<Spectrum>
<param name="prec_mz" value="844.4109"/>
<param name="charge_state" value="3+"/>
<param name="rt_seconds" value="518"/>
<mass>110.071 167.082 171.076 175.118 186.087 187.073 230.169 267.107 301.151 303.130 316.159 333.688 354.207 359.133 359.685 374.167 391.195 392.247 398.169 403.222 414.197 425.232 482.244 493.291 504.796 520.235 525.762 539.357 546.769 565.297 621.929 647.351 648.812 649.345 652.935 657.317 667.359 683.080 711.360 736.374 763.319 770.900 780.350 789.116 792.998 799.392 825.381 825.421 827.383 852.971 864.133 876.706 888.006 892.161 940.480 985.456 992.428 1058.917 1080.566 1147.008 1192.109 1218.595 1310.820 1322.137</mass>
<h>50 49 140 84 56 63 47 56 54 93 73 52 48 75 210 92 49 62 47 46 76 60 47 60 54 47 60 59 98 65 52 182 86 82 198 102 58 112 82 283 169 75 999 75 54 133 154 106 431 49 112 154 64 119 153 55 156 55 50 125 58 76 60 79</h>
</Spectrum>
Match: (tmtpro)-STSSC(cam)ISTNALLPDPYESER
Match confidence: 0.99
Modifications: a TMTpro tag on the N-terminus and carbamidomethylation on C5
Chemical formula: C100[13C]7H172N26[15N]2O40S
Mass error: -2.9 ppm
Intensity explained: 40%
Bonds covered: 11 of 19
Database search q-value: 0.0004
Source protein: Histone-lysine N-methyltransferase SETD7 (SETD7, Q8WTS6)
Taxon: Homo sapiens
Measured neutral mass: 2530.211 Da
Residues the ladder does not order: S7-A10, P13-D14, P15-Y16, S18-E19
Peak assignments:
mz,ion
175.118,y1 +R
391.195,y3 +SE
520.235,y4 +E
780.350,y6 +PY
992.428,y8 +PD
1218.595,y10 +LL
392.247,b1 +(tmtpro)-S
493.291,b2 +T
667.359,b4 +SS
827.383,b5 +C(cam)
940.480,b6 +I
374.167,y3-NH3
763.319,y6-NH3
649.345,b4-H2O
799.392,a5
303.130,internal STN

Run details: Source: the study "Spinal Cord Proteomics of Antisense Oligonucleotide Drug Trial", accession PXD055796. The sample material stems from Homo sapiens. The sample: run type: fraction series; material: spinal cord tissue; extract: high-pH reversed-phase peptide fraction; fraction: 62. The digest was prepared with trypsin. Fragment spectra were generated by HCD and measured on Orbitrap Astral.